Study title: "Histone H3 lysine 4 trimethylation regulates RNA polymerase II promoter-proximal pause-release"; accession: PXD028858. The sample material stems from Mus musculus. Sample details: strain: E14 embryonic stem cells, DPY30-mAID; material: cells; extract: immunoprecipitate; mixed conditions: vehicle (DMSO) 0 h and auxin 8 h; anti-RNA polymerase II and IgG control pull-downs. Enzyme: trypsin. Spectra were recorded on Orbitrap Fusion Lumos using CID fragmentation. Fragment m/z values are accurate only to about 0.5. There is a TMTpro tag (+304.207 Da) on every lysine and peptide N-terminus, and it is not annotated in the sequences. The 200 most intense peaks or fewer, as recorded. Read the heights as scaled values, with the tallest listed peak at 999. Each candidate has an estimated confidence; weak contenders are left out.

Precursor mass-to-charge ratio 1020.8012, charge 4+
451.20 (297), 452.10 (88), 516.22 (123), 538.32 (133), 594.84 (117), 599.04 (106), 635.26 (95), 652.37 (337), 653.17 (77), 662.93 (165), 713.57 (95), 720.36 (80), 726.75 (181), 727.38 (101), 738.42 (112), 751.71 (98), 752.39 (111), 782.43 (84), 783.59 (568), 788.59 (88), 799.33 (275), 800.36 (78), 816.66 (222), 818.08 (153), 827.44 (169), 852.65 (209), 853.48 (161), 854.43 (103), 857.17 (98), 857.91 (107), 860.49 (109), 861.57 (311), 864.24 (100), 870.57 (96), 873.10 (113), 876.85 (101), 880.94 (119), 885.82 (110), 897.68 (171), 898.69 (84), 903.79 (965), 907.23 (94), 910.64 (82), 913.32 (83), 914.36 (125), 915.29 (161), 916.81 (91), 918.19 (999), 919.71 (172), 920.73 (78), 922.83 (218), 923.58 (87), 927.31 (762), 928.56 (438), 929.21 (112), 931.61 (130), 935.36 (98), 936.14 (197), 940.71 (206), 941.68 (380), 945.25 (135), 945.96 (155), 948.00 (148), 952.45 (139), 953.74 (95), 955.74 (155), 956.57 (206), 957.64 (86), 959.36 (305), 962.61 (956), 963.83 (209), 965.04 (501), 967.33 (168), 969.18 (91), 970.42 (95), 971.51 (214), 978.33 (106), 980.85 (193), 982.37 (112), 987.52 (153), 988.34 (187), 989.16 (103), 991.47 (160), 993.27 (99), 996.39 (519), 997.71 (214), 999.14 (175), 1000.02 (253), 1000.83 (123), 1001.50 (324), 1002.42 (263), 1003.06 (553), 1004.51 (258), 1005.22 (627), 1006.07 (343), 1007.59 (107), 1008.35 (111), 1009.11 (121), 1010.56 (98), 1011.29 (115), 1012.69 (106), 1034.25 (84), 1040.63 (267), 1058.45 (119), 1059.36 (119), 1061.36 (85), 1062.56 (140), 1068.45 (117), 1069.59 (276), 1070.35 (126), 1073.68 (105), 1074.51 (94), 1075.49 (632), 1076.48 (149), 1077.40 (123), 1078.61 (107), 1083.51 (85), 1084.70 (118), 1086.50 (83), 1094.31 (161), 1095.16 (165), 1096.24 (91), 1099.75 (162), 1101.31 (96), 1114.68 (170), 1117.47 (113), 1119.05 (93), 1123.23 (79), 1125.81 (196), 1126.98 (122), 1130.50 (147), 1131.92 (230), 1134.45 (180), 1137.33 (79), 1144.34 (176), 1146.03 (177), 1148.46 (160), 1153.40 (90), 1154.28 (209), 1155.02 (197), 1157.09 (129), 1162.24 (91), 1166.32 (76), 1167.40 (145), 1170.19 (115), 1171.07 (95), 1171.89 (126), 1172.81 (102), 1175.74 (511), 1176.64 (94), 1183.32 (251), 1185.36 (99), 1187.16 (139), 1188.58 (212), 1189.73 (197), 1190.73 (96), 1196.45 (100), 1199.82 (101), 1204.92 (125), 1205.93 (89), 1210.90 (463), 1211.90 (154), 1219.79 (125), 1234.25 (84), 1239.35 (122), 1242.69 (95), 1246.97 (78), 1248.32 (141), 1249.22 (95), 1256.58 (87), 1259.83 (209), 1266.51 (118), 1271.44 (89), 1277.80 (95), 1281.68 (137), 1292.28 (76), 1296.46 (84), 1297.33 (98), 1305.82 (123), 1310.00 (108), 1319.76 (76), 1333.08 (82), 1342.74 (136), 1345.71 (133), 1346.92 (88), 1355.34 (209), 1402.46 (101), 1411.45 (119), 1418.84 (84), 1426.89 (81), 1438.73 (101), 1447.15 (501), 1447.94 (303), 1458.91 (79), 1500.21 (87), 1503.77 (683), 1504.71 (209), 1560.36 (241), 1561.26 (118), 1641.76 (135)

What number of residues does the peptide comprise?
31 amino acid residues.

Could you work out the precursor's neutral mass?
Take the m/z, subtract 1.00728, multiply what remains by 4, and you get 4079.176 Da.

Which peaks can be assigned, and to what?
| m/z | ion |
|---|---|
| 451.20 | y(1) |
| 538.32 | y(2) |
| 652.37 | y(3) |
| 799.33 | y(4) |
| 962.61 | y(5) |
| 1075.49 | y(6) |
| 1188.58 | y(7) |
| 1114.68 | y(17)++ |
| 927.31 | b(14)++ |
| 955.74 | b(15)++ |
| 1005.22 | b(16)++ |
| 1069.59 | b(17)++ |
| 1175.74 | b(19)++ |
| 1411.45 | b(23)++ |
| 1447.15 | b(24)++ |
| 1503.77 | b(25)++ |
| 783.59 | b(11)++ or b(4) |
| 452.10 | y(1) iso1 |
| 800.36 | y(4) iso1 |
| 1076.48 | y(6) iso1 |
| 1189.73 | y(7) iso1 |

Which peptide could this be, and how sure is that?
IVHELDQGQQLSSIGVELVDNELAILYM[Oxidation]NSK [99%]

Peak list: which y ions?
y1, y2, y3, y4, y5, y6, y7 and y17.

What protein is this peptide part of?
Transcription elongation factor SPT6 (Supt6h, Q62383), residues 867 to 897.

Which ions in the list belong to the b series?
b14, b15, b16, b17, b19, b23, b24 and b25.

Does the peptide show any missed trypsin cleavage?
None present.